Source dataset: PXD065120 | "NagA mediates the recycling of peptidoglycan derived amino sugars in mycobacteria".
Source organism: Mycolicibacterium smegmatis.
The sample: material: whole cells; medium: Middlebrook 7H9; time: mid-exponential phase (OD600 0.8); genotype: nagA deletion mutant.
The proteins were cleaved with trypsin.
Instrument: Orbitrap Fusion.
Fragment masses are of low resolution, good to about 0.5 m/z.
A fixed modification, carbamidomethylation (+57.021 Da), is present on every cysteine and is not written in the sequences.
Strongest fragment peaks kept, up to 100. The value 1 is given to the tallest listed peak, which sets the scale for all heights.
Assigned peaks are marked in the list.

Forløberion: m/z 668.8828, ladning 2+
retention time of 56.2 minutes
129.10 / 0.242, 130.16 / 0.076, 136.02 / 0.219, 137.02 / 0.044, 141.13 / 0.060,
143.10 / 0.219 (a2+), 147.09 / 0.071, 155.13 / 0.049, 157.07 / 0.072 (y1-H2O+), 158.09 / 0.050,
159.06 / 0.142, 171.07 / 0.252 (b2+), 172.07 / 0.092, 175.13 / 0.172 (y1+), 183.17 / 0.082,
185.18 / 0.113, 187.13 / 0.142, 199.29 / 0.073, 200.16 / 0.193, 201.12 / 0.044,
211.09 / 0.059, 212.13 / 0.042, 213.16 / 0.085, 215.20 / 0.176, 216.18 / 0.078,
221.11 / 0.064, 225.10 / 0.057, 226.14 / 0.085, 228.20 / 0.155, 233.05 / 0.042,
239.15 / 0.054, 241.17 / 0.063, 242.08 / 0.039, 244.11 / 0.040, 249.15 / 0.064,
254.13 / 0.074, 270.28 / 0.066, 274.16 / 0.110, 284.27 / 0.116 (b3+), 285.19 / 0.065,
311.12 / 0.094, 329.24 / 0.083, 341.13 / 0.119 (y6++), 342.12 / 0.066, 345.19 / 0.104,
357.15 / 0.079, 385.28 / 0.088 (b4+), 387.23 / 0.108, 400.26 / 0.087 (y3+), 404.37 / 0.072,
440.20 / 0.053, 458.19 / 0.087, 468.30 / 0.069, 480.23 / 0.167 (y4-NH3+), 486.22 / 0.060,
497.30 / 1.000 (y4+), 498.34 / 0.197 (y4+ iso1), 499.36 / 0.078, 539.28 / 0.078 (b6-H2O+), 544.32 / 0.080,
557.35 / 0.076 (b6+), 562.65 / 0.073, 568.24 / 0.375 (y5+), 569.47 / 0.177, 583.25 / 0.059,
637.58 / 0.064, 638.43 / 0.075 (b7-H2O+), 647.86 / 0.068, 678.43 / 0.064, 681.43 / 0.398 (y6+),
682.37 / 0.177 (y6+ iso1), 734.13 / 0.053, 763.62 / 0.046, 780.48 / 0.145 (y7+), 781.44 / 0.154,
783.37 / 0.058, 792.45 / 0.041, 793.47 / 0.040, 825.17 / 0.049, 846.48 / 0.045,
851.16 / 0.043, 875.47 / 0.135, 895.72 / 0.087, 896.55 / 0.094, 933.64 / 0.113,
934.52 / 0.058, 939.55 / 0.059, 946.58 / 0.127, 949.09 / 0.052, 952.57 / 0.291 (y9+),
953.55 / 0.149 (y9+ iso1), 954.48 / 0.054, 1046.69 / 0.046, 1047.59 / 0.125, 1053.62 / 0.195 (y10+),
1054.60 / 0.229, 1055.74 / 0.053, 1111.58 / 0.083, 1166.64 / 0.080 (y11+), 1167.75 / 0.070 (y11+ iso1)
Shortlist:
* AVLTGDVLAPPQR 0.99
Mods: none; Elemental formula: C59H101N17O18; Share of listed intensity explained: 41%; Taxon: Mycolicibacterium smegmatis; Precursor neutral mass: 1335.751 Da; Order taken from the database: A1-V2, G5-D6, P11-Q12